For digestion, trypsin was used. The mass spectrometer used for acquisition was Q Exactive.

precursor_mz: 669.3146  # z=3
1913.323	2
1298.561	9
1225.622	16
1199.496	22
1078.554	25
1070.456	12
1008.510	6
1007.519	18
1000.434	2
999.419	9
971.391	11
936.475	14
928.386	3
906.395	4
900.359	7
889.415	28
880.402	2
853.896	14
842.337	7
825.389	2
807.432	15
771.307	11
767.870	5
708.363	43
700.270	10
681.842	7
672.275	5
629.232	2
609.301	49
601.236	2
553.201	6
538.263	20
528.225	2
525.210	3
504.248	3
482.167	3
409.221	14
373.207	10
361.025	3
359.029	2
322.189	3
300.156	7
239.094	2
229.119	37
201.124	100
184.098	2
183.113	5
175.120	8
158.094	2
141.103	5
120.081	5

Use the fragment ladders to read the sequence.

The precursor at m/z 669.3146 with charge 3+ has a neutral mass of 2004.922 Da.

y series, C-terminal residue first, counted from water plus a proton (19.018):
y1 175.120: +156.102 = R
y2 322.189: +147.069 = F
y3 409.221: +87.032 = S
y4 538.263: +129.042 = E
y5 609.301: +71.038 = A
y6 708.363: +99.062 = V
y7 807.432: +99.069 = V
y8 936.475: +129.043 = E
y9 1007.519: +71.044 = A
y10 1078.554: +71.035 = A
y11 1225.622: +147.068 = F
From the final y ion to the whole peptide (MH+): 780.31 = residues left unassigned

Starting from a proton (1.007), the b series reads from the N-terminus:
b2 229.119: +228.112 = possibly D + L/I, or E + V, or M + P (order not shown)
b3 300.156: +71.037 = A
b? 928.386: +628.230 = residues left unassigned
b? 999.419: +71.033 = A
b? 1070.456: +71.037 = A
b? 1199.496: +129.040 = E
b? 1298.561: +99.065 = V

The complement of y 1225.622 lies 481.16 from b 300.156: residues left unassigned

Reading, N- to C-terminus: [228.112 Da]A[481.16 Da]FAAEVVAESFR (unresolved stretches are given as masses).

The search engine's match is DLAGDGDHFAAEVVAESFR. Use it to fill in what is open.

228.112 Da is DL, whose residues add up to 228.111.
481.16 Da is GDGDH, whose residues add up to 481.156.
Whole peptide: calculated 2004.918 Da, measured 2004.922.

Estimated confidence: 99%
Annotated peaks:
175.12: y1
322.19: y2
409.22: y3
538.26: y4
609.30: y5
708.36: y6
807.43: y7
936.48: y8
1007.52: y9
1078.55: y10
1225.62: y11
681.84: y12++
767.87: y14++
825.39: y15++
853.90: y16++
889.42: y17++
229.12: b2
300.16: b3
928.39: b9
999.42: b10
1070.46: b11
1199.50: b12
1298.56: b13
158.09: y1-NH3
880.40: y17-H2O++
201.12: a2
120.08: imm F